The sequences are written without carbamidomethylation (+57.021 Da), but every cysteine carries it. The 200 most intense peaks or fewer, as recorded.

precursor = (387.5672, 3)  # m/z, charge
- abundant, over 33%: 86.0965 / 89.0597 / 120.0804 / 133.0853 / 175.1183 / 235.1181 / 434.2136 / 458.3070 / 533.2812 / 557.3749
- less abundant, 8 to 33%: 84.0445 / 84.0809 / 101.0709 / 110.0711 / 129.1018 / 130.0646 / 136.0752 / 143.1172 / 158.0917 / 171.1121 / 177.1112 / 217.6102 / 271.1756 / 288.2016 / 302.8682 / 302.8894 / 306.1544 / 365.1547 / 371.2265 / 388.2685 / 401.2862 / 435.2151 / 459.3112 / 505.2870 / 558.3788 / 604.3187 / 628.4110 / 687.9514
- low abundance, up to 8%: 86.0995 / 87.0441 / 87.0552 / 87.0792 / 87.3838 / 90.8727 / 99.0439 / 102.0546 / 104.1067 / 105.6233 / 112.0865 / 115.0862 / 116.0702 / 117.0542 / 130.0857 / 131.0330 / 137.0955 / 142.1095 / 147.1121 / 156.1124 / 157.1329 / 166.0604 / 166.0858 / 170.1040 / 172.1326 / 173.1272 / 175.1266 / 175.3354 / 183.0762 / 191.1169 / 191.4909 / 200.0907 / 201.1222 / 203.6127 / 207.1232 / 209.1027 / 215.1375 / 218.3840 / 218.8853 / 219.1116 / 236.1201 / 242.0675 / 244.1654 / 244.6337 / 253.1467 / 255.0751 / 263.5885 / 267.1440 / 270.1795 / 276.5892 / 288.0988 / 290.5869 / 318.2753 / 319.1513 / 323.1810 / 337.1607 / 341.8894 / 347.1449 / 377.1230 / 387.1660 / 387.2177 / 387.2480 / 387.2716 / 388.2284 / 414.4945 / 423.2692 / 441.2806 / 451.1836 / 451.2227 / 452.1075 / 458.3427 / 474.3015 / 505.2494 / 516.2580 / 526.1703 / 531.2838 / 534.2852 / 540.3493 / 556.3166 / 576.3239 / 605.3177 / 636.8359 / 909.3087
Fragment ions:
458.3070: y4
86.0965: immonium L/I
557.3749: y5
434.2136: b4
175.1183: y1
235.1181: b2
533.2812: b5
143.1172: internal VA-CO
271.1756: y2-NH3
459.3112: y4 iso1
288.2016: y2
604.3187: b6
558.3788: y5 iso1
84.0445: immonium Q-NH3
101.0709: immonium Q
628.4110: y6
110.0711: immonium H
505.2870: a5
158.0917: y1-NH3
171.1121: internal VA
217.6102: b4²⁺
306.1544: b3
401.2862: y3
435.2151: b4 iso1
534.2852: b5 iso1
207.1232: a2
576.3239: a6
441.2806: y4-NH3
209.1027: internal HA
337.1607: internal HAQ
605.3177: b6 iso1
267.1440: b5²⁺
236.1201: b2 iso1
540.3493: y5-NH3
270.1795: internal VAV
112.0865: immonium R-NH3
516.2580: b5-NH3
Best match: PHAQVAVGILR (99%)
Modifications: none | Theoretical neutral mass: 1159.6826 Da | Error: -2.4 ppm | Source protein: Glycogen debranching enzyme (Agl, F8VPN4) | Position in protein: 854-864 | Specificity: one end was not made by the enzyme

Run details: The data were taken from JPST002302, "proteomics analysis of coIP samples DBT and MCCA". Sample: Mus musculus. The proteins were cleaved with trypsin. Spectra from Q Exactive, fragmentation method HCD.